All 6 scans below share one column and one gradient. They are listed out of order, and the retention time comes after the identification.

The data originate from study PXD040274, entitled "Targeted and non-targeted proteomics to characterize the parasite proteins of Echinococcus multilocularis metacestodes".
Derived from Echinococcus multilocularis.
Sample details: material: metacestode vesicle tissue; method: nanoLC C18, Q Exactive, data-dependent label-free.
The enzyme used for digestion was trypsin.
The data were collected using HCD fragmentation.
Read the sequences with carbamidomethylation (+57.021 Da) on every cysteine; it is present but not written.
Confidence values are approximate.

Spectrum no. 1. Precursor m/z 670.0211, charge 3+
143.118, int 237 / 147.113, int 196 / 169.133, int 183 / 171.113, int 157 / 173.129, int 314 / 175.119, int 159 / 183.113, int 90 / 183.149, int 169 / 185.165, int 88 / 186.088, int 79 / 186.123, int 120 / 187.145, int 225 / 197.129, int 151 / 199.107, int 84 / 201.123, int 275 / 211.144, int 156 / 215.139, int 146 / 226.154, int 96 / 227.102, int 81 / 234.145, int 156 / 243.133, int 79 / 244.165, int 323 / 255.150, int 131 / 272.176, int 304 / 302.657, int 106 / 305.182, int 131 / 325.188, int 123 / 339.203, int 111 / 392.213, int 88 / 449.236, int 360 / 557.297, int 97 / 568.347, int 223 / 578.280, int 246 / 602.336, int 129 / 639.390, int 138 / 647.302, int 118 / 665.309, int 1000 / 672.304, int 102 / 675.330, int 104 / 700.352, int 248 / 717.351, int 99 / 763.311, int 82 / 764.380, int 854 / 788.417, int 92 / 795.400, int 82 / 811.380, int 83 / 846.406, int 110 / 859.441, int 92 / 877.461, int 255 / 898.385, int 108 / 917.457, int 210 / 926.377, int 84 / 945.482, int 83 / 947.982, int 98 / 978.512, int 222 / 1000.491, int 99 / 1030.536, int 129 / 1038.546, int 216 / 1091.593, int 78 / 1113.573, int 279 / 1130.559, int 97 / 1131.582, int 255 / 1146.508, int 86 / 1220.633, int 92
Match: LSDSSGKLELTIVSEGSASK
Est. probability: 99%
Fragment ions:
143.118, int 237 <?> / 147.113, int 196 <y1> / 169.133, int 183 <?> / 171.113, int 157 <?> / 173.129, int 314 <a2> / 175.119, int 159 <?> / 183.113, int 90 <b2-H2O> / 183.149, int 169 <?> / 185.165, int 88 <?> / 186.088, int 79 <?> / 186.123, int 120 <internal GK> / 187.145, int 225 <internal LT-CO> / 197.129, int 151 <internal LT-H2O> / 199.107, int 84 <?> / 201.123, int 275 <b2> / 211.144, int 156 <?> / 215.139, int 146 <internal LT> / 226.154, int 96 <?> / 227.102, int 81 <?> / 234.145, int 156 <y2> / 243.133, int 79 <internal LE> / 244.165, int 323 <?> / 255.150, int 131 <?> / 272.176, int 304 <?> / 302.657, int 106 <?> / 305.182, int 131 <y3> / 325.188, int 123 <?> / 339.203, int 111 <?> / 392.213, int 88 <y4> / 449.236, int 360 <y5> / 557.297, int 97 <b11-H2O++> / 568.347, int 223 <?> / 578.280, int 246 <y6> / 602.336, int 129 <?> / 639.390, int 138 <?> / 647.302, int 118 <y7-H2O> / 665.309, int 1000 <y7> / 672.304, int 102 <?> / 675.330, int 104 <b7> / 700.352, int 248 <?> / 717.351, int 99 <?> / 763.311, int 82 <?> / 764.380, int 854 <y8> / 788.417, int 92 <b8> / 795.400, int 82 <?> / 811.380, int 83 <?> / 846.406, int 110 <?> / 859.441, int 92 <y9-H2O> / 877.461, int 255 <y9> / 898.385, int 108 <?> / 917.457, int 210 <b9> / 926.377, int 84 <?> / 945.482, int 83 <?> / 947.982, int 98 <y19++> / 978.512, int 222 <y10> / 1000.491, int 99 <?> / 1030.536, int 129 <b10> / 1038.546, int 216 <?> / 1091.593, int 78 <y11> / 1113.573, int 279 <b11-H2O> / 1130.559, int 97 <?> / 1131.582, int 255 <b11> / 1146.508, int 86 <?> / 1220.633, int 92 <y12>
Likely also present: GRPEYCYPVNFYGQVEDAGNGKR (4+), giving y1 175.12, y6 602.34, y8 846.41, b7 926.38, y11 1130.56
RT: 31.1 min

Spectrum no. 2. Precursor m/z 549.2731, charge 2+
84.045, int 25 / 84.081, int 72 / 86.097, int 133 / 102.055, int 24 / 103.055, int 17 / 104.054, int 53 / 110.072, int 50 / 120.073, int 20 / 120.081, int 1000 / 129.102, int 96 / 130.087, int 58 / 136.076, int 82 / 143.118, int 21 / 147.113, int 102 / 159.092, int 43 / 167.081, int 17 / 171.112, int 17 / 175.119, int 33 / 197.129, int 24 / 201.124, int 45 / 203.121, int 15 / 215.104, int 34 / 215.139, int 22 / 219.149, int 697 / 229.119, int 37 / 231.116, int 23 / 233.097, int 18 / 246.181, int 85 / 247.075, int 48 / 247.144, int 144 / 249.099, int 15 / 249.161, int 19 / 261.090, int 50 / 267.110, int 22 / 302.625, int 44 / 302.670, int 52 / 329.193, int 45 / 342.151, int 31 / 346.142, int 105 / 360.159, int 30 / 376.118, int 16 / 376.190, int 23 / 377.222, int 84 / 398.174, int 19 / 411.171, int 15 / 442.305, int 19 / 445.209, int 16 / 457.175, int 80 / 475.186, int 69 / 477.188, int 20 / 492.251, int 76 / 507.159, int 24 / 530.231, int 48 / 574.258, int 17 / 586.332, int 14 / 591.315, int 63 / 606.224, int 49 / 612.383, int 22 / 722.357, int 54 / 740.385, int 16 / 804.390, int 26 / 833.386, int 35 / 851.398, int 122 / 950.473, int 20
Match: FVEMVDMVK
Est. probability: 99%
Fragment ions:
84.045, int 25 <immonium E-H2O> / 84.081, int 72 <immonium K-NH3> / 86.097, int 133 <?> / 102.055, int 24 <immonium E> / 103.055, int 17 <?> / 104.054, int 53 <immonium M> / 110.072, int 50 <?> / 120.073, int 20 <?> / 120.081, int 1000 <immonium F> / 129.102, int 96 <y1-H2O> / 130.087, int 58 <y1-NH3> / 136.076, int 82 <?> / 143.118, int 21 <?> / 147.113, int 102 <y1> / 159.092, int 43 <?> / 167.081, int 17 <?> / 171.112, int 17 <?> / 175.119, int 33 <?> / 197.129, int 24 <?> / 201.124, int 45 <internal VE-CO> / 203.121, int 15 <internal MV-CO> / 215.104, int 34 <internal VD> / 215.139, int 22 <?> / 219.149, int 697 <a2> / 229.119, int 37 <internal VE> / 231.116, int 23 <internal MV> / 233.097, int 18 <internal EM-CO> / 246.181, int 85 <y2> / 247.075, int 48 <internal DM> / 247.144, int 144 <b2> / 249.099, int 15 <?> / 249.161, int 19 <?> / 261.090, int 50 <internal EM> / 267.110, int 22 <?> / 302.625, int 44 <?> / 302.670, int 52 <?> / 329.193, int 45 <?> / 342.151, int 31 <internal VEM-H2O> / 346.142, int 105 <internal MVD> / 360.159, int 30 <internal VEM> / 376.118, int 16 <?> / 376.190, int 23 <b3> / 377.222, int 84 <y3> / 398.174, int 19 <?> / 411.171, int 15 <?> / 442.305, int 19 <?> / 445.209, int 16 <internal VDMV> / 457.175, int 80 <?> / 475.186, int 69 <internal EMVD> / 477.188, int 20 <?> / 492.251, int 76 <y4> / 507.159, int 24 <?> / 530.231, int 48 <?> / 574.258, int 17 <?> / 586.332, int 14 <?> / 591.315, int 63 <y5> / 606.224, int 49 <?> / 612.383, int 22 <?> / 722.357, int 54 <y6> / 740.385, int 16 <?> / 804.390, int 26 <?> / 833.386, int 35 <y7-H2O> / 851.398, int 122 <y7> / 950.473, int 20 <y8>
RT: 32.1 min

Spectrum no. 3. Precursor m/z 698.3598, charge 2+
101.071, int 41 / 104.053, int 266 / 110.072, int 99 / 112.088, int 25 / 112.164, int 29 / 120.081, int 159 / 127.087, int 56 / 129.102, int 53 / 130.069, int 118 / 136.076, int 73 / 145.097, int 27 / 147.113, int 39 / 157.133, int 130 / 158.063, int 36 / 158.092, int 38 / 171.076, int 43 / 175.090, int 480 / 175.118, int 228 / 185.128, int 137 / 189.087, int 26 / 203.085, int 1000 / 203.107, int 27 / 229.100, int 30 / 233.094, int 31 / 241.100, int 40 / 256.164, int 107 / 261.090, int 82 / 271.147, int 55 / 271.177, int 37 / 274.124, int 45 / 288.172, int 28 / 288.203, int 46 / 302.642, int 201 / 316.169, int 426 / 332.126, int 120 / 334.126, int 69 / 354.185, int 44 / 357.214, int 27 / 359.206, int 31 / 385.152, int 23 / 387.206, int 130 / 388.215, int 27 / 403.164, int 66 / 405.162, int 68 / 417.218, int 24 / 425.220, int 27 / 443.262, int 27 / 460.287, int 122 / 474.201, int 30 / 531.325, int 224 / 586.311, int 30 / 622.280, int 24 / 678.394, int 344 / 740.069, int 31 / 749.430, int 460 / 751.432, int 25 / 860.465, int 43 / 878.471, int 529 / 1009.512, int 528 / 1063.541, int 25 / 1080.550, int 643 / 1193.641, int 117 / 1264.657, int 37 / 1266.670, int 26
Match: MAIAMEAFATALR
Est. probability: 99%
Fragment ions:
101.071, int 41 <?> / 104.053, int 266 <immonium M> / 110.072, int 99 <?> / 112.088, int 25 <immonium R-NH3> / 112.164, int 29 <?> / 120.081, int 159 <immonium F> / 127.087, int 56 <?> / 129.102, int 53 <?> / 130.069, int 118 <?> / 136.076, int 73 <?> / 145.097, int 27 <?> / 147.113, int 39 <?> / 157.133, int 130 <internal AI-CO> / 158.063, int 36 <?> / 158.092, int 38 <y1-NH3> / 171.076, int 43 <?> / 175.090, int 480 <a2> / 175.118, int 228 <y1> / 185.128, int 137 <internal AI> / 189.087, int 26 <?> / 203.085, int 1000 <b2> / 203.107, int 27 <?> / 229.100, int 30 <?> / 233.094, int 31 <internal ME-CO> / 241.100, int 40 <?> / 256.164, int 107 <internal AIA> / 261.090, int 82 <internal ME> / 271.147, int 55 <?> / 271.177, int 37 <y2-NH3> / 274.124, int 45 <?> / 288.172, int 28 <a3> / 288.203, int 46 <y2> / 302.642, int 201 <?> / 316.169, int 426 <b3> / 332.126, int 120 <internal AME> / 334.126, int 69 <?> / 354.185, int 44 <?> / 357.214, int 27 <internal ATAL> / 359.206, int 31 <?> / 385.152, int 23 <?> / 387.206, int 130 <b4> / 388.215, int 27 <?> / 403.164, int 66 <internal AMEA> / 405.162, int 68 <?> / 417.218, int 24 <?> / 425.220, int 27 <?> / 443.262, int 27 <y4-NH3> / 460.287, int 122 <y4> / 474.201, int 30 <?> / 531.325, int 224 <y5> / 586.311, int 30 <?> / 622.280, int 24 <?> / 678.394, int 344 <y6> / 740.069, int 31 <?> / 749.430, int 460 <y7> / 751.432, int 25 <?> / 860.465, int 43 <y8-H2O> / 878.471, int 529 <y8> / 1009.512, int 528 <y9> / 1063.541, int 25 <?> / 1080.550, int 643 <y10> / 1193.641, int 117 <y11> / 1264.657, int 37 <?> / 1266.670, int 26 <?>
RT: 43.3 min

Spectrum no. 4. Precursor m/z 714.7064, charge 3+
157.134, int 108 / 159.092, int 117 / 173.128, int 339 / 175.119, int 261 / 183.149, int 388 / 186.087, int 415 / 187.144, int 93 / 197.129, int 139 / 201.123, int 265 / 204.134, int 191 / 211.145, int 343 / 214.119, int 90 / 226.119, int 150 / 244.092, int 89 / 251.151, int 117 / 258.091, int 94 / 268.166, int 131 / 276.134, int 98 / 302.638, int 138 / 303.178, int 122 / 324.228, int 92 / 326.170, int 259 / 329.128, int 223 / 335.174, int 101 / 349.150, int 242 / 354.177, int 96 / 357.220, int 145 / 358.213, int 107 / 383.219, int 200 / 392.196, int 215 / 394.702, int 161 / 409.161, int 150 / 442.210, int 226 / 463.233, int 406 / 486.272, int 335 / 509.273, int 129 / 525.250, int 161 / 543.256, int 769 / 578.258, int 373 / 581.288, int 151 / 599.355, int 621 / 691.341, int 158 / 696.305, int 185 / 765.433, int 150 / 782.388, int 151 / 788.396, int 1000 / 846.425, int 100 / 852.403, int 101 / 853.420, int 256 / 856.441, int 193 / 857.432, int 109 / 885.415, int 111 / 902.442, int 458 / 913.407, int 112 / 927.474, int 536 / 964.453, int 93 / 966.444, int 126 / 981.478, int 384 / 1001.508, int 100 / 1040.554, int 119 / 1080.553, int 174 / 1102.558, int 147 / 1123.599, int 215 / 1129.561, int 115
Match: IPIFQPCAITVNPLDAGMGK
Est. probability: 99%
Fragment ions:
157.134, int 108 <?> / 159.092, int 117 <?> / 173.128, int 339 <internal TV-CO> / 175.119, int 261 <?> / 183.149, int 388 <a2> / 186.087, int 415 <?> / 187.144, int 93 <?> / 197.129, int 139 <?> / 201.123, int 265 <internal TV> / 204.134, int 191 <y2> / 211.145, int 343 <b2> / 214.119, int 90 <internal VN> / 226.119, int 150 <internal QP> / 244.092, int 89 <internal DAG> / 251.151, int 117 <?> / 258.091, int 94 <internal PC> / 268.166, int 131 <?> / 276.134, int 98 <internal FQ> / 302.638, int 138 <?> / 303.178, int 122 <?> / 324.228, int 92 <b3> / 326.170, int 259 <internal PLD> / 329.128, int 223 <internal PCA> / 335.174, int 101 <y3> / 349.150, int 242 <?> / 354.177, int 96 <?> / 357.220, int 145 <?> / 358.213, int 107 <internal PIF> / 383.219, int 200 <?> / 392.196, int 215 <y4> / 394.702, int 161 <y8++> / 409.161, int 150 <?> / 442.210, int 226 <internal PCAI> / 463.233, int 406 <y5> / 486.272, int 335 <internal PIFQ> / 509.273, int 129 <?> / 525.250, int 161 <?> / 543.256, int 769 <internal PCAIT> / 578.258, int 373 <y6> / 581.288, int 151 <?> / 599.355, int 621 <b5> / 691.341, int 158 <y7> / 696.305, int 185 <?> / 765.433, int 150 <?> / 782.388, int 151 <?> / 788.396, int 1000 <y8> / 846.425, int 100 <?> / 852.403, int 101 <?> / 853.420, int 256 <?> / 856.441, int 193 <b7> / 857.432, int 109 <?> / 885.415, int 111 <y9-NH3> / 902.442, int 458 <y9> / 913.407, int 112 <?> / 927.474, int 536 <b8> / 964.453, int 93 <?> / 966.444, int 126 <?> / 981.478, int 384 <?> / 1001.508, int 100 <y10> / 1040.554, int 119 <b9> / 1080.553, int 174 <?> / 1102.558, int 147 <y11> / 1123.599, int 215 <b10-H2O> / 1129.561, int 115 <?>
Likely also present: ANYVQAFESMLR (2+), giving y1 175.12, b2 186.09, b3 349.15, y6 782.39, y7 853.42, y8 981.48, y9 1080.55
RT: 44.4 min

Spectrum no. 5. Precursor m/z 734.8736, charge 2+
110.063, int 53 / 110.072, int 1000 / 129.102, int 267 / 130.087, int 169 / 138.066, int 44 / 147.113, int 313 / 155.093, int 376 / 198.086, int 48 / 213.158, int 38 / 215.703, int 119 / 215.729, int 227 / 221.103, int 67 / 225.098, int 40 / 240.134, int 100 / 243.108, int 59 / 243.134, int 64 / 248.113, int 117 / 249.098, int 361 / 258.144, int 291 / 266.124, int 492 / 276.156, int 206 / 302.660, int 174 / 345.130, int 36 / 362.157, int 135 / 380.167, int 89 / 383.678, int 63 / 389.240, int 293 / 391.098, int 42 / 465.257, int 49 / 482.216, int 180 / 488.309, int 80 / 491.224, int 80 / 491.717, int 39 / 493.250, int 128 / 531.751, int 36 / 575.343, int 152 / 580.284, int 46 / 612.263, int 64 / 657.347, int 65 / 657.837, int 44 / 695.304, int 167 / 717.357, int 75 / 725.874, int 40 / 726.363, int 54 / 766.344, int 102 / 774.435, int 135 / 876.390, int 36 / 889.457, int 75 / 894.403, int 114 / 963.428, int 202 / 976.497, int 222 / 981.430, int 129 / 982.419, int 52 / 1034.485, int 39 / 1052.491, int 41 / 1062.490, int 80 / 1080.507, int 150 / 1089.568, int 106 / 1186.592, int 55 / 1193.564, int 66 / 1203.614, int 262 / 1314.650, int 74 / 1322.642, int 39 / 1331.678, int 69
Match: HQNLSDAQSVLEK
Est. probability: 99%
Fragment ions:
110.063, int 53 <?> / 110.072, int 1000 <immonium H> / 129.102, int 267 <y1-H2O> / 130.087, int 169 <y1-NH3> / 138.066, int 44 <?> / 147.113, int 313 <y1> / 155.093, int 376 <?> / 198.086, int 48 <?> / 213.158, int 38 <internal VL> / 215.703, int 119 <?> / 215.729, int 227 <?> / 221.103, int 67 <?> / 225.098, int 40 <?> / 240.134, int 100 <?> / 243.108, int 59 <internal QN> / 243.134, int 64 <internal LE> / 248.113, int 117 <b2-H2O> / 249.098, int 361 <b2-NH3> / 258.144, int 291 <y2-H2O> / 266.124, int 492 <b2> / 276.156, int 206 <y2> / 302.660, int 174 <?> / 345.130, int 36 <?> / 362.157, int 135 <b3-H2O> / 380.167, int 89 <b3> / 383.678, int 63 <b7++> / 389.240, int 293 <y3> / 391.098, int 42 <?> / 465.257, int 49 <a4> / 482.216, int 180 <b9-H2O++> / 488.309, int 80 <y4> / 491.224, int 80 <b9++> / 491.717, int 39 <?> / 493.250, int 128 <b4> / 531.751, int 36 <b10-H2O++> / 575.343, int 152 <y5> / 580.284, int 46 <b5> / 612.263, int 64 <?> / 657.347, int 65 <y12-H2O++> / 657.837, int 44 <y12-NH3++> / 695.304, int 167 <b6> / 717.357, int 75 <?> / 725.874, int 40 <prec-H2O++> / 726.363, int 54 <prec-NH3++> / 766.344, int 102 <b7> / 774.435, int 135 <y7> / 876.390, int 36 <b8-H2O> / 889.457, int 75 <y8> / 894.403, int 114 <b8> / 963.428, int 202 <b9-H2O> / 976.497, int 222 <y9> / 981.430, int 129 <b9> / 982.419, int 52 <?> / 1034.485, int 39 <?> / 1052.491, int 41 <?> / 1062.490, int 80 <b10-H2O> / 1080.507, int 150 <b10> / 1089.568, int 106 <y10> / 1186.592, int 55 <y11-NH3> / 1193.564, int 66 <?> / 1203.614, int 262 <y11> / 1314.650, int 74 <y12-NH3> / 1322.642, int 39 <b12> / 1331.678, int 69 <y12>
RT: 21.9 min

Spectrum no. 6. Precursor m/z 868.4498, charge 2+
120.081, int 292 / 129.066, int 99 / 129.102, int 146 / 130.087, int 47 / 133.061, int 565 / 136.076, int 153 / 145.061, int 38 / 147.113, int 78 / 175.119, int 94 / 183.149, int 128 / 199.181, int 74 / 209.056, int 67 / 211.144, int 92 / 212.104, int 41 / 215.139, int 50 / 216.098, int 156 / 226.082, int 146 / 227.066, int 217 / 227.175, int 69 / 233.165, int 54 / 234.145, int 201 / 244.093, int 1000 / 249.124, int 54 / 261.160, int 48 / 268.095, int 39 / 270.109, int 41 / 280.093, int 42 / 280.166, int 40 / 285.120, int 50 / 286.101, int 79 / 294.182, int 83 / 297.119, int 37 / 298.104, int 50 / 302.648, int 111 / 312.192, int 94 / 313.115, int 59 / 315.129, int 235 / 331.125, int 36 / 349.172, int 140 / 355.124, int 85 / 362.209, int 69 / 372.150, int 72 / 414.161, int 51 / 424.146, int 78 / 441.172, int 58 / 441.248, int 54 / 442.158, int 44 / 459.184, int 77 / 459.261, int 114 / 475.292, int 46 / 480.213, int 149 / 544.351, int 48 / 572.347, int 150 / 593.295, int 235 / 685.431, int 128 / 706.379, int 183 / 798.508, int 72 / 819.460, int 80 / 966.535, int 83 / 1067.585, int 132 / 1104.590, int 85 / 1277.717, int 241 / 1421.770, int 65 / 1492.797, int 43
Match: DQAGSPLTFIILMDSK
Est. probability: 99%
Fragment ions:
120.081, int 292 <immonium F> / 129.066, int 99 <internal AG> / 129.102, int 146 <y1-H2O> / 130.087, int 47 <y1-NH3> / 133.061, int 565 <?> / 136.076, int 153 <?> / 145.061, int 38 <internal GS> / 147.113, int 78 <y1> / 175.119, int 94 <?> / 183.149, int 128 <internal PL-CO> / 199.181, int 74 <internal II-CO> / 209.056, int 67 <?> / 211.144, int 92 <internal PL> / 212.104, int 41 <?> / 215.139, int 50 <internal LT> / 216.098, int 156 <a2> / 226.082, int 146 <b2-H2O> / 227.066, int 217 <b2-NH3> / 227.175, int 69 <internal II> / 233.165, int 54 <internal FI-CO> / 234.145, int 201 <y2> / 244.093, int 1000 <b2> / 249.124, int 54 <internal TF> / 261.160, int 48 <internal FI> / 268.095, int 39 <?> / 270.109, int 41 <?> / 280.093, int 42 <?> / 280.166, int 40 <?> / 285.120, int 50 <?> / 286.101, int 79 <?> / 294.182, int 83 <internal PLT-H2O> / 297.119, int 37 <b3-H2O> / 298.104, int 50 <b3-NH3> / 302.648, int 111 <?> / 312.192, int 94 <internal PLT> / 313.115, int 59 <?> / 315.129, int 235 <b3> / 331.125, int 36 <?> / 349.172, int 140 <y3> / 355.124, int 85 <b4-NH3> / 362.209, int 69 <internal LTF> / 372.150, int 72 <b4> / 414.161, int 51 <?> / 424.146, int 78 <?> / 441.172, int 58 <b5-H2O> / 441.248, int 54 <?> / 442.158, int 44 <b5-NH3> / 459.184, int 77 <b5> / 459.261, int 114 <internal PLTF> / 475.292, int 46 <internal LTFI> / 480.213, int 149 <y4> / 544.351, int 48 <?> / 572.347, int 150 <internal PLTFI> / 593.295, int 235 <y5> / 685.431, int 128 <internal PLTFII> / 706.379, int 183 <y6> / 798.508, int 72 <?> / 819.460, int 80 <y7> / 966.535, int 83 <y8> / 1067.585, int 132 <y9> / 1104.590, int 85 <?> / 1277.717, int 241 <y11> / 1421.770, int 65 <y13> / 1492.797, int 43 <y14>
RT: 49.3 min